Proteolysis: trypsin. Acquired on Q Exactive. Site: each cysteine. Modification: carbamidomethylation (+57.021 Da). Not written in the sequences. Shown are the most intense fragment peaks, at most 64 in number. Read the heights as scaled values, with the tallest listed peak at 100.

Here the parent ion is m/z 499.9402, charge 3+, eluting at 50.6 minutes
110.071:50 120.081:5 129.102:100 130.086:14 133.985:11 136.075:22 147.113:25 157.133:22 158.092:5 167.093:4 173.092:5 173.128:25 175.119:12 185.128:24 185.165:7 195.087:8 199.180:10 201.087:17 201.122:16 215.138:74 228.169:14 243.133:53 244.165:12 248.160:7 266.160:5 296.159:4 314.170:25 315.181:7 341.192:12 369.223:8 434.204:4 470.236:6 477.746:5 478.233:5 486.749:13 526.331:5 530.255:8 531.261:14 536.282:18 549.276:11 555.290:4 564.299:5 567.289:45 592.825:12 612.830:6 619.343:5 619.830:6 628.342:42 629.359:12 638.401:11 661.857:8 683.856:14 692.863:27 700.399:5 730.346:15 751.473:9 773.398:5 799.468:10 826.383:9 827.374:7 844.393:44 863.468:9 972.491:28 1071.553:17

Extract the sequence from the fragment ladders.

The precursor sits at m/z 499.9402 with charge 3+, so the neutral mass is 1496.799 Da.

Reading the y ions from the C-terminus, with water plus a proton (19.018) as the start:
y1 147.113: +128.095 = K
y3 341.192: +194.079 = perhaps G + H (order unknown)
y4 470.236: +129.044 = E
y5 567.289: +97.053 = P
y6 730.346: +163.057 = Y
y7 844.393: +114.047 = N
y8 972.491: +128.098 = K
y9 1071.553: +99.062 = V
From the last y ion to the intact peptide (MH+): 426.25 = unidentified residues

Stepping through the b ions from the N-terminus, beginning from a proton (1.007):
b2 243.133: +242.126 = perhaps E + L/I, or K + N (order unknown)
b3 314.170: +71.037 = A

b 314.170 plus y 1071.553 differs from the neutral mass plus two protons by 113.09 = L/I

Partial sequence: <gap 242.126>ALVKNYPE<gap 194.079>K. Each L may be isoleucine.

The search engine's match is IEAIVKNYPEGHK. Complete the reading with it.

Gap 242.126 -> IE (242.127)
Gap 194.079 -> GH (194.080)
Whole peptide: calculated 1496.799 Da, measured 1496.799.

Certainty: 99%
Fragment annotation:
| m/z | ion |
|---|---|
| 110.07 | imm(H) |
| 129.10 | y(1)-H2O |
| 130.09 | y(1)-NH3 |
| 136.08 | imm(Y) |
| 147.11 | y(1) |
| 157.13 | internal-AI-CO |
| 167.09 | internal-GH-CO |
| 173.09 | internal-EA-CO |
| 185.13 | internal-AI |
| 195.09 | internal-GH |
| 201.09 | internal-EA |
| 215.14 | a(2) |
| 228.17 | internal-VK |
| 243.13 | b(2) |
| 266.16 | y(2)-H2O |
| 296.16 | b(3)-H2O |
| 314.17 | b(3) |
| 341.19 | y(3) |
| 470.24 | y(4) |
| 477.75 | y(8)-H2O++ |
| 478.23 | y(8)-NH3++ |
| 486.75 | y(8)++ |
| 536.28 | y(9)++ |
| 549.28 | y(5)-H2O |
| 567.29 | y(5) |
| 592.83 | y(10)++ |
| 619.34 | y(11)-H2O++ |
| 619.83 | y(11)-NH3++ |
| 628.34 | y(11)++ |
| 683.86 | y(12)-H2O++ |
| 692.86 | y(12)++ |
| 730.35 | y(6) |
| 826.38 | y(7)-H2O |
| 827.37 | y(7)-NH3 |
| 844.39 | y(7) |
| 972.49 | y(8) |
| 1071.55 | y(9) |